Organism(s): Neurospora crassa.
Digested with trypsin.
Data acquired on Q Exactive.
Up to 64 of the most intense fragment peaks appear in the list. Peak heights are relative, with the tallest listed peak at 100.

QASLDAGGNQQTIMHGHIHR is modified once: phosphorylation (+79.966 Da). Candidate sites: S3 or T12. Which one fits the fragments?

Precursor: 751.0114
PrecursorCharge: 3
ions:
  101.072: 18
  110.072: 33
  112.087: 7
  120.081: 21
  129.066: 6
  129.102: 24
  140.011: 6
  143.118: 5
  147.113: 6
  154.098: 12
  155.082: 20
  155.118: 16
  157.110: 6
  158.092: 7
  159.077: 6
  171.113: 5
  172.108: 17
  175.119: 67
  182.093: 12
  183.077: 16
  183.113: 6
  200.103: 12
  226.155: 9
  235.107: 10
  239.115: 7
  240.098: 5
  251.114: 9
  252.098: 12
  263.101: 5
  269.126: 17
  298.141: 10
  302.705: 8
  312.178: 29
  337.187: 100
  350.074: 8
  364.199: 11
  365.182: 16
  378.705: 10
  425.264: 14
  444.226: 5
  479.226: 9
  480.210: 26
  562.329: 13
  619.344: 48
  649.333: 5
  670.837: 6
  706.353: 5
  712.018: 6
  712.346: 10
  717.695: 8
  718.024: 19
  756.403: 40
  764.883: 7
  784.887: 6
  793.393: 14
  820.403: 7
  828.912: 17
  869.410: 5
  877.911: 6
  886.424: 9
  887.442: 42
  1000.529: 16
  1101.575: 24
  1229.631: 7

S3 is the modified position, so the peptide reads QAS(ph)LDAGGNQQTIMHGHIHR. ion(s): y14++ at 793.393, y15++ at 828.912 and y9 at 1101.575 | fits: S3 | does not fit: T12.

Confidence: high, 99%
Annotation: {"101.072": "a1", "110.072": "imm H", "112.087": "imm R-NH3", "129.066": "int AG", "157.110": "y1-H2O", "158.092": "y1-NH3", "172.108": "a2", "175.119": "y1", "182.093": "b2-H2O", "183.077": "b2-NH3", "200.103": "b2", "269.126": "b3-H3PO4", "312.178": "y2", "350.074": "b3-NH3", "378.705": "y6++", "425.264": "y3", "444.226": "y7++", "619.344": "y5", "670.837": "y11-NH3++", "756.403": "y6", "764.883": "y13++", "784.887": "y14-NH3++", "793.393": "y14++", "820.403": "y15-NH3++", "828.912": "y15++", "877.911": "y16-NH3++", "886.424": "y16++", "887.442": "y7", "1000.529": "y8", "1101.575": "y9", "1229.631": "y10"}